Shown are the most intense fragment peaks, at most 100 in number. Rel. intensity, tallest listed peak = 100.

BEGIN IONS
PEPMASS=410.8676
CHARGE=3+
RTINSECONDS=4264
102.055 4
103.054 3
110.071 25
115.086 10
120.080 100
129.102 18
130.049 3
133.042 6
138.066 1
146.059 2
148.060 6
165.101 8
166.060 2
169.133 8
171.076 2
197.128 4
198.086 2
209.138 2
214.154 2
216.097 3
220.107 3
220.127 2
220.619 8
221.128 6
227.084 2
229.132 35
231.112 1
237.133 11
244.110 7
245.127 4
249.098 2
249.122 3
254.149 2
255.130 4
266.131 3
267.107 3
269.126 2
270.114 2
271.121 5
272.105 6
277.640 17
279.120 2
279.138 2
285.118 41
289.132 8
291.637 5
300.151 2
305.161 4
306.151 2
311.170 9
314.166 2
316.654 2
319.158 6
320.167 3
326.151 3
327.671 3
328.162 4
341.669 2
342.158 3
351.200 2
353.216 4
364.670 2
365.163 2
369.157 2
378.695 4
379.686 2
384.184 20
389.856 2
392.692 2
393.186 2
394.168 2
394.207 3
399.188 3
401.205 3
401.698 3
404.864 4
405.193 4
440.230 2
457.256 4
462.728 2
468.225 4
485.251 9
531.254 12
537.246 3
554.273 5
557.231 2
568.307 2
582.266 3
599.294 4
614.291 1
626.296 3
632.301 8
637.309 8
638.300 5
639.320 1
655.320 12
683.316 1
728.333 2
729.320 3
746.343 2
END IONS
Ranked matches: {"C[Carbamidomethyl]KPVNTFVHE": "high, 98%"}
Mods: carbamidomethylation on C1 | Elemental formula: C54H83N15O16S | Share of listed intensity explained: 60% | Organism: Homo sapiens | Measured neutral mass: 1229.581 Da
Fragment matches:
ion	m/z
y1	148.06
y2	285.12
y3	384.18
y4	531.25
y4^2	266.13
y5	632.30
y5^2	316.65
y6	746.34
b2	289.13
b4	485.25
b5	599.29
b5^2	300.15
y1-H2O	130.05
y2-H2O	267.11
y5-H2O	614.29
y6-H2O	728.33
y6-NH3	729.32
y6-H2O^2	364.67
y6-NH3^2	365.16
y8-H2O^2	462.73
b2-H2O	271.12
b2-NH3	272.11
b3-NH3	369.16
b4-NH3	468.23
b5-NH3	582.27
b5-NH3^2	291.64
b6-NH3	683.32
b6-H2O^2	341.67
b6-NH3^2	342.16
a1	133.04
a4	457.26
prec-H2O^3	404.86
prec-NH3^3	405.19
int. PV-CO	169.13
int. PV	197.13
int. NT-H2O	198.09
int. VH-CO	209.14
int. NT	216.10
int. TF-CO	221.13
int. TF-H2O	231.11
int. VH	237.13
int. TF	249.12
int. PVN	311.17
imm. E	102.06
imm. H	110.07
imm. F	120.08

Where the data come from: organism=Homo sapiens. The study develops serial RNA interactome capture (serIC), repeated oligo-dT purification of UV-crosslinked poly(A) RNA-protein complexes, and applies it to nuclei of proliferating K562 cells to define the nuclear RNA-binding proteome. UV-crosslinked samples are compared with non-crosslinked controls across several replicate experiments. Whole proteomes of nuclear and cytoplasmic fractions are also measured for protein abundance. Recorded for this sample: strain: K562; material: nuclei; treatment: none (non-crosslinked control); extract: serial poly(A) RNA interactome capture; method: nanoLC-MS/MS Q Exactive Plus, data-dependent; fraction: strong anion exchange pH 11. Fragmentation used: HCD.